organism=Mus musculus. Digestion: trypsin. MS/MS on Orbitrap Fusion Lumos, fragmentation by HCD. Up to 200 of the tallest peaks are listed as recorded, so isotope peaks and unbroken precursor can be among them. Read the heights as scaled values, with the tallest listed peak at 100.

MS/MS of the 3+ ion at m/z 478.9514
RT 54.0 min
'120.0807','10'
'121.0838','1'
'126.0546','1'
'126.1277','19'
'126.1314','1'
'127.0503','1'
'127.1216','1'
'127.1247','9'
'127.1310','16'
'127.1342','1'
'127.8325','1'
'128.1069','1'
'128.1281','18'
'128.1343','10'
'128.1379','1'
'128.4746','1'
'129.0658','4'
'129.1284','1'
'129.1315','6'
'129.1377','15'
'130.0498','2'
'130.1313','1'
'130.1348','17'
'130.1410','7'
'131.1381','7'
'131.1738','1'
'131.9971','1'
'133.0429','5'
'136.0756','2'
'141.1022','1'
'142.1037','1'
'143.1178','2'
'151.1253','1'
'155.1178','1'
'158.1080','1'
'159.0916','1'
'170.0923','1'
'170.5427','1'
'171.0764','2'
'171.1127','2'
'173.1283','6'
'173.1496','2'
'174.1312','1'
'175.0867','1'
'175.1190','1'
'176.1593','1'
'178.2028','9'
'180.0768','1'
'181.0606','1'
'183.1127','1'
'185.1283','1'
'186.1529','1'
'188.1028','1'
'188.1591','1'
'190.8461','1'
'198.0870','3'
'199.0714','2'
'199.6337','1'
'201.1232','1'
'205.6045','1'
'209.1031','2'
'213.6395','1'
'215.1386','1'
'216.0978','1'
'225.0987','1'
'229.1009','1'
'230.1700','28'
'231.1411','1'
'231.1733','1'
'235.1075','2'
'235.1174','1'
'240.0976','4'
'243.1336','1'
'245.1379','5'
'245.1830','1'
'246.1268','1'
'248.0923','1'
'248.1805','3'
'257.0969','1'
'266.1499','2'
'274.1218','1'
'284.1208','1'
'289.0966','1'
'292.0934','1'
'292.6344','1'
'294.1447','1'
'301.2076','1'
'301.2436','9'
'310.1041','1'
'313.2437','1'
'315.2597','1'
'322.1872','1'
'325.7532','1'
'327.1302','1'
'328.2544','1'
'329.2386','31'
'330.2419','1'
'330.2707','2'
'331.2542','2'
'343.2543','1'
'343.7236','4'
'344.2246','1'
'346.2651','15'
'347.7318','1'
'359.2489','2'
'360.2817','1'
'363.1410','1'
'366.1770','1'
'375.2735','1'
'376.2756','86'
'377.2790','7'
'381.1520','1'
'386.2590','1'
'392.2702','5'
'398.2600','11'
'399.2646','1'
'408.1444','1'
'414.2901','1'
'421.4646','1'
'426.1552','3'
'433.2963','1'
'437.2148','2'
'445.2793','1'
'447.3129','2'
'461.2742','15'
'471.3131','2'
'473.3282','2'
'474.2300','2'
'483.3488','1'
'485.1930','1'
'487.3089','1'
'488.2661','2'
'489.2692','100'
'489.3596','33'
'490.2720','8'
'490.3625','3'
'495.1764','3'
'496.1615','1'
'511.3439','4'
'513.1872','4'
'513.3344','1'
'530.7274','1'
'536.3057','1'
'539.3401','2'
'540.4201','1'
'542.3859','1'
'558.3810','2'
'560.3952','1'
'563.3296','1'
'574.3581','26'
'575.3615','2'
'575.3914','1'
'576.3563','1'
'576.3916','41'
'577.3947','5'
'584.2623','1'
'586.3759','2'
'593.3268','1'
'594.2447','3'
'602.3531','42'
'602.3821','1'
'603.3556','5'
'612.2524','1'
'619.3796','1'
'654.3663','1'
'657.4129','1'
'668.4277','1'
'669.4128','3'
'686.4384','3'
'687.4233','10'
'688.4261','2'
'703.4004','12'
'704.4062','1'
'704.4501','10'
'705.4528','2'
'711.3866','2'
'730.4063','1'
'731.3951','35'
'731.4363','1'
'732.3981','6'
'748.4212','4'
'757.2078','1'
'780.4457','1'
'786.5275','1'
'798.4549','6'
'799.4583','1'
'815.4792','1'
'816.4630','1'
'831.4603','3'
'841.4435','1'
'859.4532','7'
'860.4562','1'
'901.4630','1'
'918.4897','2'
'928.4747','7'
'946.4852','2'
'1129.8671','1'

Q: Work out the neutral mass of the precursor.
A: In daltons, 1433.832, from (m/z − 1.00728) × 3.

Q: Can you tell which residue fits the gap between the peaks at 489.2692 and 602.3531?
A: Gap 113.0839: leucine or isoleucine (L/I), residue mass 113.0841.

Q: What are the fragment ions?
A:
y1 +K(tmt): 376.2756
y2 +L: 489.3596
y2^2: 245.1830
y3 +S: 576.3916
y4 +Q: 704.4501
b1 +(tmt)-V: 329.2386
b2 +C(cam): 489.2692
b3 +L: 602.3531
b4 +E: 731.3951
b5 +Q: 859.4532
b6 +S: 946.4852
y1-NH3: 359.2489
y3-H2O: 558.3810
y4-H2O: 686.4384
y4-NH3: 687.4233
y4-H2O^2: 343.7236
y5-H2O: 815.4792
y5-NH3: 816.4630
b5-H2O: 841.4435
b6-H2O: 928.4747
a1: 301.2436
a2: 461.2742
a3: 574.3581
a4: 703.4004
a5: 831.4603
a6: 918.4897
int(SL-CO): 173.1283
int(SL-H2O): 183.1127
int(QS-CO): 188.1028
int(QS-H2O): 198.0870
int(SL): 201.1232
int(LE-CO): 215.1386
int(QS): 216.0978
int(LE): 243.1336
int(C(cam)L-CO): 246.1268
int(C(cam)L): 274.1218
imm C(cam): 133.0429
intact tag: 230.1700
reporter: 126.1277
reporter: 126.1314
reporter: 127.1216
reporter: 127.1247
reporter: 127.1310
reporter: 127.1342
reporter: 128.1281
reporter: 128.1343
reporter: 128.1379
reporter: 129.1284
reporter: 129.1315
reporter: 129.1377
reporter: 130.1313
reporter: 130.1348
reporter: 130.1410
reporter: 131.1381
int(SL-CO) M+1: 174.1312
intact tag M+1: 231.1733
b1 M+1: 330.2419
y4-H2O^2 M+1: 344.2246
y1 M+1: 377.2790
b2 M+1: 490.2720
y2 M+1: 490.3625
a3 M+1: 575.3615
y3 M+1: 577.3947
b3 M+1: 603.3556
y4-NH3 M+1: 688.4261
a4 M+1: 704.4062
y4 M+1: 705.4528
b4 M+1: 732.3981
b5 M+1: 860.4562

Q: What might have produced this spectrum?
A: (tmt)-VC(cam)LEQSLK(tmt) - 99%